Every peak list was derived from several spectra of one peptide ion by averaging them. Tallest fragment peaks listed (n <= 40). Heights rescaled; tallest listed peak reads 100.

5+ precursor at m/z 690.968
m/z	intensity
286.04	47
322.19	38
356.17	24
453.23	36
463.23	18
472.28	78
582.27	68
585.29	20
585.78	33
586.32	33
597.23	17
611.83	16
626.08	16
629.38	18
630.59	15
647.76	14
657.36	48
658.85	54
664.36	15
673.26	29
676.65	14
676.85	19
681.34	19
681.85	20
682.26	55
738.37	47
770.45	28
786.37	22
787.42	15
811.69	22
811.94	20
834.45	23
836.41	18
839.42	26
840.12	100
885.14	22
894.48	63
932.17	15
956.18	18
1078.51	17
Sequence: AHFTKPNIVIKPNANSRPTGDTTGYLANPKEV (confidence 0.90)
Modified residues: none | Calculated mass: 3449.8056 Da | Explained intensity: 36% | Protein's organism: Escherichia coli
Annotated peaks: b24+++ (840.12), y4 (472.28), b25+++ (894.48), y6 (657.36), y5 (586.32), y7 (770.45), b3 (356.17), y27+++ (956.18), b6-H2O (664.36), b22+++ (787.42), b26+++ (932.17)

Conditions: Species: Escherichia coli. Which fragmentation method? HCD.